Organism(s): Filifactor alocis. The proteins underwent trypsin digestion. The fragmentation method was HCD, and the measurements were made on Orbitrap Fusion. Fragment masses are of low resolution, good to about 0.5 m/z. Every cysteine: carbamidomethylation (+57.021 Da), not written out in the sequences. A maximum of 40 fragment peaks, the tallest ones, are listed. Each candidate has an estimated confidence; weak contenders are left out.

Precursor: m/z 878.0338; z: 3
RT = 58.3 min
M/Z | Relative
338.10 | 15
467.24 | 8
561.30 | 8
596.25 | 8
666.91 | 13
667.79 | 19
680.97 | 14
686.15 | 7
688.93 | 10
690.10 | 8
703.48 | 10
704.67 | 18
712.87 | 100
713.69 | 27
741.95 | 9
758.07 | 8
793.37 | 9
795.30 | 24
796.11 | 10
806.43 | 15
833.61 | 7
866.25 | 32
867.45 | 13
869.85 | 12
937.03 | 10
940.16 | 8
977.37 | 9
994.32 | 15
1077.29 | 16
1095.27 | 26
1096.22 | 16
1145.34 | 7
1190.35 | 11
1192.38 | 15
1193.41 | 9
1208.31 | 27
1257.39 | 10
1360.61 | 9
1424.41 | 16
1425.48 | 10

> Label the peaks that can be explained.
338.10 y2+
467.24 y3+
596.25 y4+
795.30 y6+
866.25 y7+
994.32 y8+
1424.41 y12+
712.87 y12++
833.61 y14++
806.43 b7+
1095.27 b9+
1208.31 b10+
688.93 b12++
977.37 y8-NH3+
1077.29 b9-H2O+
1190.35 b10-H2O+
796.11 y6+ isotope
867.45 y7+ isotope
1096.22 b9+ isotope
1425.48 y12+ isotope

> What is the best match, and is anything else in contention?
LGTEM[+15.9949]EECEIPADM[+15.9949]QAQAEEYR [0.99]

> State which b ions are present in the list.
b7, b9, b10 and b12.

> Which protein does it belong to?
Elongation factor G (fusA, D6GR12), residues 190 to 211.